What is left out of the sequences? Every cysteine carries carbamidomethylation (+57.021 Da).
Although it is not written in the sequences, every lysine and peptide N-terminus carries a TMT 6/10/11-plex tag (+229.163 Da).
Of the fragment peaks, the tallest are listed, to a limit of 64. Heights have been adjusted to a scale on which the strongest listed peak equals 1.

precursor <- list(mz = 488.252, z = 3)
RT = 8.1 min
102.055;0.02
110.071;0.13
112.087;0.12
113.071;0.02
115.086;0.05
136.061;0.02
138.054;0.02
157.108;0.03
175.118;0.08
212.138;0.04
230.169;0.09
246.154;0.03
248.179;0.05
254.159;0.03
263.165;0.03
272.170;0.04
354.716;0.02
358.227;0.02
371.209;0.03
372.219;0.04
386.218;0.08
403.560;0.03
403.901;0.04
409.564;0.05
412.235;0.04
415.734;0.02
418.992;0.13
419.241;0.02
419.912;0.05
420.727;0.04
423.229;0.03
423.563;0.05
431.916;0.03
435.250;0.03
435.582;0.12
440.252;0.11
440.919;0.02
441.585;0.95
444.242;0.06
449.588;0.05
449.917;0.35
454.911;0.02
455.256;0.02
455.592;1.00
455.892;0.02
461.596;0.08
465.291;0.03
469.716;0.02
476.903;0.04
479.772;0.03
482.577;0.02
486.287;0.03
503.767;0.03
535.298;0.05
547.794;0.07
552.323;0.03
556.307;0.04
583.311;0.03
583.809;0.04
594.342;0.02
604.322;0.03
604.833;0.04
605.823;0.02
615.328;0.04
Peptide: QQERS(ph)PRPR (very strong)
Explained intensity: 37%; Backbone bonds with an ion: 7 of 8
Interpreted peaks: 175.118 y1 +R, 272.170 y2 +P, 263.165 y4++ +PR, 358.227 b1 +Q, 486.287 b2 +Q, 615.328 b3 +E, 386.218 b4++ +R, 469.716 b5++ +S(ph), 157.108 y1-H2O, 254.159 y2-H2O, 594.342 y5-H3PO4, 440.252 y7-H3PO4++, 420.727 b5-H3PO4++, 455.592 precursor-H3PO4+++, 482.577 precursor-NH3+++, 102.055 imm. E, 112.087 imm. R-NH3, 230.169 tag ion

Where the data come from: Source organism: Danio rerio. Cleavage enzyme: trypsin. Precursors were fragmented using HCD; instrument: Q Exactive Plus.